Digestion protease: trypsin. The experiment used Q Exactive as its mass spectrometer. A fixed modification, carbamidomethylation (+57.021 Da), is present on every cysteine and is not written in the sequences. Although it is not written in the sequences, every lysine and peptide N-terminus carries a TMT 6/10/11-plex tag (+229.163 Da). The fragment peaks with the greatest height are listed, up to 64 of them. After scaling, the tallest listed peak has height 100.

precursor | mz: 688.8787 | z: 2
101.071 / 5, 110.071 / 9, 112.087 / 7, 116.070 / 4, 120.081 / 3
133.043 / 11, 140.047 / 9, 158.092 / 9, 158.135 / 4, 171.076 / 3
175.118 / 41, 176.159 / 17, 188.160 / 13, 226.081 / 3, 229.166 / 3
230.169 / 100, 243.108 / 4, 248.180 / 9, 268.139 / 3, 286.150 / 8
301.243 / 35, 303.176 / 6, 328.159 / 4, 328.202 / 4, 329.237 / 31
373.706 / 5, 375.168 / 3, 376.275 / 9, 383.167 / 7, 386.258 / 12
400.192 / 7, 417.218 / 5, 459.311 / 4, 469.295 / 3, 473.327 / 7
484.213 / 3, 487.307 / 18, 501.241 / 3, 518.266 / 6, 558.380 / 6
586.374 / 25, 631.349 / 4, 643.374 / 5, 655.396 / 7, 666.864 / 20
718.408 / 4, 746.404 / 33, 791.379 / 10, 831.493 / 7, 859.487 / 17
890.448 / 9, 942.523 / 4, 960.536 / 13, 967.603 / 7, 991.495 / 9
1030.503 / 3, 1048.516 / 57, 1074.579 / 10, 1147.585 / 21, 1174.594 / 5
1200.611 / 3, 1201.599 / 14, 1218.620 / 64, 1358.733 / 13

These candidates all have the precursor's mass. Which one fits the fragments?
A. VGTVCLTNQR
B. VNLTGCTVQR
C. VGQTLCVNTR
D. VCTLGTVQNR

VGTVCLTNQR, choice A. Matched ions (b and y): 17 for A, 5 for B, 5 for C and 5 for D.

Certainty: confident, 99%
Ions assigned:
* 175.118 = y1 +R
* 303.176 = y2 +Q
* 417.218 = y3 +N
* 518.266 = y4 +T
* 631.349 = y5 +L
* 791.379 = y6 +C
* 890.448 = y7 +V
* 991.495 = y8 +T
* 1048.516 = y9 +G
* 329.237 = b1 +V
* 386.258 = b2 +G
* 487.307 = b3 +T
* 586.374 = b4 +V
* 746.404 = b5 +C
* 859.487 = b6 +L
* 960.536 = b7 +T
* 1074.579 = b8 +N
* 158.092 = y1-NH3
* 286.150 = y2-NH3
* 400.192 = y3-NH3
* 501.241 = y4-NH3
* 1030.503 = y9-H2O
* 469.295 = b3-H2O
* 942.523 = b7-H2O
* 301.243 = a1
* 459.311 = a3
* 558.380 = a4
* 718.408 = a5
* 831.493 = a6
* 243.108 = internal NQ
* 375.168 = internal CLT
* 101.071 = Q immonium
* 112.087 = R-NH3 immonium
* 133.043 = C(cam) immonium
* 230.169 = cleaved tag